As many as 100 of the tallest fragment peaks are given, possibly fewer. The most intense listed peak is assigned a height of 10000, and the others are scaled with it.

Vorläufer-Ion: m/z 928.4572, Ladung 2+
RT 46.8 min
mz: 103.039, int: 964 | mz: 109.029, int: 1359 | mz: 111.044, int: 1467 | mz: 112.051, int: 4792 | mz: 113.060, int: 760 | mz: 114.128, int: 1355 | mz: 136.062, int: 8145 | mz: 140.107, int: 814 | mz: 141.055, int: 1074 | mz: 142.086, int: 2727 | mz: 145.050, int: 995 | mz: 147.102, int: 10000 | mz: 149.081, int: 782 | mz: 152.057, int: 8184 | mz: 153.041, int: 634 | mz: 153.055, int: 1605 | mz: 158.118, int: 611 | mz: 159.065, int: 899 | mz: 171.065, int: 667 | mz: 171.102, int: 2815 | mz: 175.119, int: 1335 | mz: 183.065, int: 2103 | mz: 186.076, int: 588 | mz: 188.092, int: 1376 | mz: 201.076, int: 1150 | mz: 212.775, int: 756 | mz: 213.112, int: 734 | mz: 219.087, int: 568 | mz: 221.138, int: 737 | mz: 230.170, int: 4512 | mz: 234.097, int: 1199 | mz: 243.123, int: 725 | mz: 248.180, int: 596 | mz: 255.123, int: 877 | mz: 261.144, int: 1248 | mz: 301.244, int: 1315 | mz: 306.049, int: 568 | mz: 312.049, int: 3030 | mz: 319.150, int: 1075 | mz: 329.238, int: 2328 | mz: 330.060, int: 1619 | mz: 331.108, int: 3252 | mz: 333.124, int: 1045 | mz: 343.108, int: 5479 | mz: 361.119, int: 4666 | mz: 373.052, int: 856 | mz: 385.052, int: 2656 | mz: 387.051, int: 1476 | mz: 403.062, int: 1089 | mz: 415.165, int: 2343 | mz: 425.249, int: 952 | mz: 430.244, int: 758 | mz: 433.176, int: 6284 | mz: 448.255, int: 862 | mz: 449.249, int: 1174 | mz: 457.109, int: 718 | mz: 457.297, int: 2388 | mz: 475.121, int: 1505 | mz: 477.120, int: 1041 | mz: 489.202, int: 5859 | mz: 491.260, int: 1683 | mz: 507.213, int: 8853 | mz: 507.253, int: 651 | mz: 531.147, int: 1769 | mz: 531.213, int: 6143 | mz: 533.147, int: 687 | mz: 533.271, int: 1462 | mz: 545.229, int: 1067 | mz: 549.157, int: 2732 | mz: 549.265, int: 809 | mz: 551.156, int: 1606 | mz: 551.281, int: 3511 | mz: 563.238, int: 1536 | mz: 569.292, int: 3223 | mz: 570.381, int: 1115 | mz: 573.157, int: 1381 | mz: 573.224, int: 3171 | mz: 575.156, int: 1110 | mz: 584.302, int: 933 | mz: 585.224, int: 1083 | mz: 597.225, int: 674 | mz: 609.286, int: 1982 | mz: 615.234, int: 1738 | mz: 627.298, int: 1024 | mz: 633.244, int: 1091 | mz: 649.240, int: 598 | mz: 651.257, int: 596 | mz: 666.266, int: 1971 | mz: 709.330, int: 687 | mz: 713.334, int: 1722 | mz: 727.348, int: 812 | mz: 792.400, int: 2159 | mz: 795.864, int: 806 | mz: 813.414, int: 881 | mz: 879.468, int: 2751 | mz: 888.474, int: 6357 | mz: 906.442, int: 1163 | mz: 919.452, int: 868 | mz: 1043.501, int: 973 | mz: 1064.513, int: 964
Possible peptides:
#1 [+229.1629]-VQIY[+79.9663]HNPTANSFR - 90%
Modified residues: a TMT 6/10/11-plex tag on the N-terminus and phosphorylation on Y4
Molecular formula: C77[13C]4H124N22[15N]O25P
Precursor error: +0.9 ppm
Share of listed intensity explained: 12%
Cleavages seen: 7 of 12
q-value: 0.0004
Source protein: Vasodilator-stimulated phosphoprotein (VASP, P50552)
Position in protein: 36-48
Taxon: Homo sapiens
Order not shown by the fragments: P7-F12
Marked peaks:
y1 +R: 175.119
y7: 792.400
y8 +N: 906.442
y9 +H: 1043.501
b1 +[+229.1629]-V: 329.238
b2 +Q: 457.297
b3 +I: 570.381
b4 +Y[+79.9663]: 813.414
b6 +HN: 1064.513
a1: 301.244
prec-H3PO4 2+: 879.468
prec-H2O 2+: 919.452
tag ion: 230.170

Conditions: Organism: Homo sapiens. Experimental condition: strain: patient-derived xenograft line GBM22; material: glioblastoma xenograft tumour tissue; health: glioblastoma; method: TMT10plex labelling. Proteins were cut into peptides with trypsin. Fragmentation = HCD.